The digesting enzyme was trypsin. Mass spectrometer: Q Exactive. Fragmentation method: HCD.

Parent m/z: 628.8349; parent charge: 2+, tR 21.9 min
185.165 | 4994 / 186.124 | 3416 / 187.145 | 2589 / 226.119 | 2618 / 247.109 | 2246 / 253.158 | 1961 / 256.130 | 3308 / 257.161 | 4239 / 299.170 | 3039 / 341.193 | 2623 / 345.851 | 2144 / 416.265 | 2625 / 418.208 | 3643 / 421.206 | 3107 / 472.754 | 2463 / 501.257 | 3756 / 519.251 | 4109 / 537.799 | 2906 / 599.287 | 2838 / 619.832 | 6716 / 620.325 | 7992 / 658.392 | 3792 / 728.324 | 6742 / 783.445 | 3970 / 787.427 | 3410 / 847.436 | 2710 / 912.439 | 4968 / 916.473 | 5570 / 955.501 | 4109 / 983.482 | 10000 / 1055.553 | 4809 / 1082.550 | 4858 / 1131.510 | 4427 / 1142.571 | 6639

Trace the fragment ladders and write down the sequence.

Neutral precursor mass: 1255.655 Da, from m/z 628.8349 at charge 2+.

y ions: C-terminus first, starting mass water plus a proton (19.018):
y? 416.265: +397.247 = a gap, not read here
y? 658.392: +242.127 = a gap consistent with E + L/I, or K + N
y? 787.427: +129.035 = E
y? 916.473: +129.046 = E
MH+ minus the last y ion: 340.19 = a gap, not read here

b series, reading in from the N-terminus, initial value a proton (1.007):
b? 341.193: +340.186 = a gap, not read here
b? 599.287: +258.094 = maybe E + E
b? 728.324: +129.037 = E
b? 912.439: +184.115 = a gap consistent with A + L/I
b? 983.482: +71.043 = A
b? 1082.550: +99.068 = V
Step from the last b ion to MH+ less water: 156.10 = R

The complement of y 416.265 lies 113.08 from b 728.324: L/I
The complement of y 416.265 lies 71.03 from b 912.439: A

Together the steps give {340.186}EEELAAVR, with each open stretch written as its mass. L = Leu or Ile.

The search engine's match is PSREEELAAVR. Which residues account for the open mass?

340.186 = PSR (calculated 340.186)
Calculated mass 1255.652 Da; observed 1255.655 Da.

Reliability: 0.99
Assignments: {"y4": 416.27, "y6": 658.39, "y7": 787.43, "y8": 916.47, "b3": 341.19, "b5": 599.29, "b6": 728.32, "b7(2+)": 421.21, "b8": 912.44, "b9": 983.48, "b10": 1082.55, "y2-NH3": 257.16, "y9-NH3": 1055.55, "y10-NH3": 1142.57, "precursor-H2O(2+)": 619.83, "precursor-NH3(2+)": 620.33}